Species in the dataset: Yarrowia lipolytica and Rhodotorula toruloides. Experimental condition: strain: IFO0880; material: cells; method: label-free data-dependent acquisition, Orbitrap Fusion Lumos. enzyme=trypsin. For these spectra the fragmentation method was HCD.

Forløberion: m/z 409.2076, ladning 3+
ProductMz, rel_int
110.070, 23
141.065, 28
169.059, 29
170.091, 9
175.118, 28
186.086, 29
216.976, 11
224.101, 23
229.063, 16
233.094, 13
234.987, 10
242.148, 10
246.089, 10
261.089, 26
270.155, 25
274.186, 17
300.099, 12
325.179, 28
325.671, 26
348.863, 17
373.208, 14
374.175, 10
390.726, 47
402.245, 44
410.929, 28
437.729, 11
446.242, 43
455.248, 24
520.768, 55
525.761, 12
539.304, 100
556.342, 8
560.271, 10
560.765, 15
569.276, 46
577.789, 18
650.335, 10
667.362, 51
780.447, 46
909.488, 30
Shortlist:
1) ANMELQHQVR	0.99
PTMs: none; Monoisotopic mass: 1224.6033 Da; Mass error: -1.9 ppm; Explained intensity: 76%; Bond coverage: 9 of 9; Observed mass: 1224.601 Da
Assigned peaks:
m/z 539.30: y4
m/z 520.77: y8^2
m/z 667.36: y5
m/z 390.73: y6^2
m/z 569.28: y9-NH3^2
m/z 780.45: y6
m/z 402.25: y3
m/z 446.24: y7-H2O^2
m/z 909.49: y7
m/z 169.06: b2-NH3
m/z 186.09: b2
m/z 175.12: y1
m/z 261.09: int(ME)
m/z 325.67: y5-NH3^2
m/z 270.16: y4^2
m/z 455.25: y7^2
m/z 110.07: Imm-H
m/z 577.79: y9^2
m/z 274.19: y2
m/z 233.09: int(ME-CO)
m/z 300.10: b3-NH3
m/z 242.15: int(LQ)
m/z 650.34: y5-NH3
m/z 374.18: int(MEL)
m/z 246.09: int(NM)